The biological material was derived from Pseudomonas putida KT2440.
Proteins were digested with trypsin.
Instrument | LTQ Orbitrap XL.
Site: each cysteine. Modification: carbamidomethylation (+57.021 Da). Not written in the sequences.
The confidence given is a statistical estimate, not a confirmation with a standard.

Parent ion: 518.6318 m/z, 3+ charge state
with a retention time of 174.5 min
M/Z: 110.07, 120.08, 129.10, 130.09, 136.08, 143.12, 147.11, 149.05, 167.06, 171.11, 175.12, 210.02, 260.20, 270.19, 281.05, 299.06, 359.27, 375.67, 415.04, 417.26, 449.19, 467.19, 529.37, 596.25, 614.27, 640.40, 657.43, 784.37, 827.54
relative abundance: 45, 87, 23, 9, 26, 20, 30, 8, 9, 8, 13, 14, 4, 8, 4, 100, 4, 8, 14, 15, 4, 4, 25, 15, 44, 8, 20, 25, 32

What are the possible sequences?
HNGASFLGLQGIVIK (almost certain)

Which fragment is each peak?
120.08: imm. F, 110.07: imm. H, 614.27: b6, 827.54: y8, 147.11: y1, 529.37: y5, 784.37: b8, 129.10: y1-H2O, 143.12: LG-CO internal, 657.43: y6, 596.25: b6-H2O, 130.09: y1-NH3, 640.40: y6-NH3, 171.11: LG internal, 260.20: y2, 467.19: b5, 449.19: b5-H2O, 359.27: y3

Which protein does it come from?
Phosphate acyltransferase (plsX, Q88LL8), residues 284 to 298.

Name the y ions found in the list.
y1, y2, y3, y5, y6 and y8.

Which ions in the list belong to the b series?
b5, b6 and b8.

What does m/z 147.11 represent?
m/z 147.11 corresponds to y1, i.e. the last residue (K), charge 1+.